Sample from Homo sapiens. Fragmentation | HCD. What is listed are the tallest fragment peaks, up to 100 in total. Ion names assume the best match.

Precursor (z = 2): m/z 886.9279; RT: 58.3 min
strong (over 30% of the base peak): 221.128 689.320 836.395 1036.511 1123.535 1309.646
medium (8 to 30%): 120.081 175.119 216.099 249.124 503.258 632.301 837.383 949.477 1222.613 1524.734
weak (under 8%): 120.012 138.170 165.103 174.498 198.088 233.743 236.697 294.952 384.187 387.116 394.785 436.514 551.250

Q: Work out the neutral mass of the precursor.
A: 1771.841 Da, found by subtracting 1.00728 from the m/z and multiplying the difference by 2.

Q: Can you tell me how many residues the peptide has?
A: A total of 16 residues.

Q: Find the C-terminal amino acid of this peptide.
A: Arginine (R)

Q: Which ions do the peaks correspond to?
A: [(175.119, "y1 +R"), (503.258, "y4 +DNV"), (632.301, "y5 +E"), (689.320, "y6 +G"), (836.395, "y7 +F"), (949.477, "y8 +L"), (1036.511, "y9 +S"), (1123.535, "y10 +S"), (1222.613, "y11 +V"), (1309.646, "y12 +S"), (1524.734, "y14 +SQ"), (249.124, "b2 +TF"), (551.250, "b5 +SQS"), (221.128, "a2"), (198.088, "int(SQ-H2O)"), (216.099, "int(SQ)"), (120.081, "imm. F")]

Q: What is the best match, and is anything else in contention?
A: TFSQSVSSLFGEDNVR - very high

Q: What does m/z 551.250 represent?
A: Ion: b5. m/z: 551.250. Corresponds to the first 5 residues (TFSQS), charge 1+.

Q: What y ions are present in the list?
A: y1, y4, y5, y6, y7, y8, y9, y10, y11, y12 and y14.

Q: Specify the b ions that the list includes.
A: b2 and b5.